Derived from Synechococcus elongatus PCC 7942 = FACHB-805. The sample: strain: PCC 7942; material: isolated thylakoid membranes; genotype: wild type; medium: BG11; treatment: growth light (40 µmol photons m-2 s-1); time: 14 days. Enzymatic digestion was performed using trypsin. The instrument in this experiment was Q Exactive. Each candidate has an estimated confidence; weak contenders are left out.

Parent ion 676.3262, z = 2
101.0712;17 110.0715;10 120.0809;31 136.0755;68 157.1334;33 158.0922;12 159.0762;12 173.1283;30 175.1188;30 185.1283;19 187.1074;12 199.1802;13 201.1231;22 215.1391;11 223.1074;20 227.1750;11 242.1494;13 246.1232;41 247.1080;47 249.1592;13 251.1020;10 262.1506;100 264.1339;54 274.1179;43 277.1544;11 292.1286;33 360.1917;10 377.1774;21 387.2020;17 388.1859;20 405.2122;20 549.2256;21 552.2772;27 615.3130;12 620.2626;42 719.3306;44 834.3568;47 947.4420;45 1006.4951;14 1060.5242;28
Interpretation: QYILDVAGDDSR
Estimated confidence: confident
Modifications: none | Chemical formula: C57H90N16O22 | Mass error: -2.7 ppm | Bonds covered: 9 of 11 | Neutral mass: 1350.638 Da | Order not shown by the fragments: Q1-Y2, G8-D9
Fragment matches: 101.07 (a1); 136.08 (imm(Y)); 158.09 (y1-NH3); 175.12 (y1); 199.18 (internal IL-CO); 227.18 (internal IL); 249.16 (internal YI-CO); 262.15 (y2); 264.13 (a2); 274.12 (b2-H2O); 277.15 (internal YI); 292.13 (b2); 377.18 (y3); 387.20 (b3-H2O); 388.19 (b3-NH3); 405.21 (b3); 549.23 (y5); 615.31 (b5-H2O); 620.26 (y6); 719.33 (y7); 834.36 (y8); 947.44 (y9); 1060.52 (y10)